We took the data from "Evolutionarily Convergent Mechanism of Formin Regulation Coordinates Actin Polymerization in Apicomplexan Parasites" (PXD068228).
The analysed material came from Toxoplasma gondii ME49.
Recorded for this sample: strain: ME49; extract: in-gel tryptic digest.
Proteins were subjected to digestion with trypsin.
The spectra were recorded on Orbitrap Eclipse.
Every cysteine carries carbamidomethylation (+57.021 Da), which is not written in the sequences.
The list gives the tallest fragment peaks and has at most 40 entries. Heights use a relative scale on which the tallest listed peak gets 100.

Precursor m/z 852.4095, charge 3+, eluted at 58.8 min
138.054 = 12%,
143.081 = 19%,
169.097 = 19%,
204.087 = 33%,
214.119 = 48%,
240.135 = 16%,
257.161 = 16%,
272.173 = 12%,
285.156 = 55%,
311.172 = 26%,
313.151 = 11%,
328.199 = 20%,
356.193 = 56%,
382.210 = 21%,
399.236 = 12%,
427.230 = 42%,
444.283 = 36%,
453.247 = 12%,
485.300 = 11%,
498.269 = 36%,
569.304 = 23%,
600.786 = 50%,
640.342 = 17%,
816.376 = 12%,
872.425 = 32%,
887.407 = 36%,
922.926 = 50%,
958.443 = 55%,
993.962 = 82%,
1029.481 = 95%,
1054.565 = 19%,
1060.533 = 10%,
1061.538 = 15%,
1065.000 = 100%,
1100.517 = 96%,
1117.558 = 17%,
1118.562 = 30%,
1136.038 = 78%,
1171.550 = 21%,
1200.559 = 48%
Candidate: AAAAAAAAAAAAATASGDGVGDEEEGRPR
Certainty: 99%
Molecular formula: C102H167N35O42; Mass error: +2.3 ppm; Intensity explained: 80%; From protein: AP2 domain transcription factor AP2XII-5 (AP2XII5, A0A125YTS8); Organism: Toxoplasma gondii; Order taken from the database: T14-D18, G19-D22, G26-R27, P28-R29
Peak assignments:
143.081 → b2
214.119 → b3
257.161 → a4
272.173 → y2
285.156 → b4
328.199 → a5
356.193 → b5
399.236 → a6
427.230 → b6
485.300 → y4
498.269 → b7
569.304 → b8
600.786 → y11²⁺
640.342 → b9
816.376 → y16²⁺
872.425 → y7
887.407 → y18²⁺
922.926 → y19²⁺
958.443 → y20²⁺
993.962 → y21²⁺
1029.481 → y22²⁺
1065.000 → y23²⁺
1100.517 → y24²⁺
1136.038 → y25²⁺
1171.550 → y26²⁺
1200.559 → y11